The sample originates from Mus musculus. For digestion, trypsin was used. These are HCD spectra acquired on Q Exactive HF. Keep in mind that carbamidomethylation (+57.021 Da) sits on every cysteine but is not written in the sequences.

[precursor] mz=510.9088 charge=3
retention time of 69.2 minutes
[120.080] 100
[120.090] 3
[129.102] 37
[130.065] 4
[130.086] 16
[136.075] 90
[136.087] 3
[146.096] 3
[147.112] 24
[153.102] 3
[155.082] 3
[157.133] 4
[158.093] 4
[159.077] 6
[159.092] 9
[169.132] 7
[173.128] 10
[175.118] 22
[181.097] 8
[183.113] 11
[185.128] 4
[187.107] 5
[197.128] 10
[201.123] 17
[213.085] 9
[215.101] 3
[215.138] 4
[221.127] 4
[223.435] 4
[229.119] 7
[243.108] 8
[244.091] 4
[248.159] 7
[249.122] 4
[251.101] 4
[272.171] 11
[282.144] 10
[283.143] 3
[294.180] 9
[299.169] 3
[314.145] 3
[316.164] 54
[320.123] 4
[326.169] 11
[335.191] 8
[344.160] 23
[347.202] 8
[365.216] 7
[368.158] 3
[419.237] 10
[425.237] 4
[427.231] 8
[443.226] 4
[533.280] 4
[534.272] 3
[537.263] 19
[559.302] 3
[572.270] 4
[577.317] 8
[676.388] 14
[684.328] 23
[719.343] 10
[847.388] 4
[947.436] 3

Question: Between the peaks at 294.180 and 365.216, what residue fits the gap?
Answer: The spacing comes out at 71.036. That corresponds to alanine (A), residue mass 71.037.

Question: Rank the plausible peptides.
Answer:
#1 LANQAADYFGDAFK, very high

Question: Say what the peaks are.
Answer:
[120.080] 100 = immonium F
[120.090] 3 = n/a
[129.102] 37 = y1-H2O
[130.065] 4 = n/a
[130.086] 16 = y1-NH3
[136.075] 90 = immonium Y
[136.087] 3 = n/a
[146.096] 3 = n/a
[147.112] 24 = y1
[153.102] 3 = n/a
[155.082] 3 = n/a
[157.133] 4 = a2
[158.093] 4 = n/a
[159.077] 6 = n/a
[159.092] 9 = n/a
[169.132] 7 = n/a
[173.128] 10 = n/a
[175.118] 22 = n/a
[181.097] 8 = n/a
[183.113] 11 = y3++
[185.128] 4 = b2
[187.107] 5 = n/a
[197.128] 10 = n/a
[201.123] 17 = n/a
[213.085] 9 = n/a
[215.101] 3 = n/a
[215.138] 4 = n/a
[221.127] 4 = n/a
[223.435] 4 = n/a
[229.119] 7 = n/a
[243.108] 8 = NQ internal
[244.091] 4 = GDA internal
[248.159] 7 = n/a
[249.122] 4 = n/a
[251.101] 4 = n/a
[272.171] 11 = n/a
[282.144] 10 = b3-NH3
[283.143] 3 = n/a
[294.180] 9 = y2
[299.169] 3 = b3
[314.145] 3 = ANQ internal
[316.164] 54 = n/a
[320.123] 4 = FGD internal
[326.169] 11 = n/a
[335.191] 8 = n/a
[344.160] 23 = n/a
[347.202] 8 = n/a
[365.216] 7 = y3
[368.158] 3 = YFG internal
[419.237] 10 = n/a
[425.237] 4 = n/a
[427.231] 8 = b4
[443.226] 4 = n/a
[533.280] 4 = n/a
[534.272] 3 = n/a
[537.263] 19 = y5
[559.302] 3 = n/a
[572.270] 4 = n/a
[577.317] 8 = n/a
[676.388] 14 = n/a
[684.328] 23 = b7
[719.343] 10 = n/a
[847.388] 4 = b8
[947.436] 3 = n/a

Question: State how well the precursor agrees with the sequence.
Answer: A theoretical m/z of 510.9123 puts the error at -6.8 ppm.

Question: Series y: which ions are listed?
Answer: y1, y2, y3 and y5.